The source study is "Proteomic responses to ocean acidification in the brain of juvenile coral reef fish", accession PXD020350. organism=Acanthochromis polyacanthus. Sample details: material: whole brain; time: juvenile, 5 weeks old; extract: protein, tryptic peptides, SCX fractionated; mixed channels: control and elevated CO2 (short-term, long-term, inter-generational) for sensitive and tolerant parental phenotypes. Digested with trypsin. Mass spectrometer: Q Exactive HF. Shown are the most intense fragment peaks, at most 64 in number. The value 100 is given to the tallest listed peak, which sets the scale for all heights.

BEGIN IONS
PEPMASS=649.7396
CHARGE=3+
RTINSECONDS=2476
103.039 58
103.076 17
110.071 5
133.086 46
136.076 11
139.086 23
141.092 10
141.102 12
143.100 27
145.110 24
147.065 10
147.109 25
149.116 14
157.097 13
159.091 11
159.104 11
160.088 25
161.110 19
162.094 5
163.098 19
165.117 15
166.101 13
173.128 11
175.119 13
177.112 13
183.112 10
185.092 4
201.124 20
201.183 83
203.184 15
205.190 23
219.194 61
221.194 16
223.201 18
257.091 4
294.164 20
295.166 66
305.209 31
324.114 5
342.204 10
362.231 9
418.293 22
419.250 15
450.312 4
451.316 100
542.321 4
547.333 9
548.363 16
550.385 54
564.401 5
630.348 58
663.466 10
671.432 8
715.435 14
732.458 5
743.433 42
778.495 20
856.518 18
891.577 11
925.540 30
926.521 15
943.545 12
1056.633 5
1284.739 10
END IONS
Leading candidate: [iTRAQ8plex]-GGPNIISLIDIVK[iTRAQ8plex] - 50% or [iTRAQ8plex]-GGPNIISLLDIVK[iTRAQ8plex] - 50%
Precursor neutral mass: 1946.197 Da
Fragment annotation (top candidate): 305.21 [cleaved tag] | 342.20 [internal LID] | 362.23 [b1] | 419.25 [b2] | 451.32 [y1] | 550.39 [y2] | 630.35 [b4] | 663.47 [y3] | 715.44 [a5] | 743.43 [b5] | 778.50 [y4] | 856.52 [b6] | 891.58 [y5] | 925.54 [b7-H2O] | 926.52 [b7-NH3] | 943.55 [b7] | 1056.63 [b8] | 1284.74 [b10]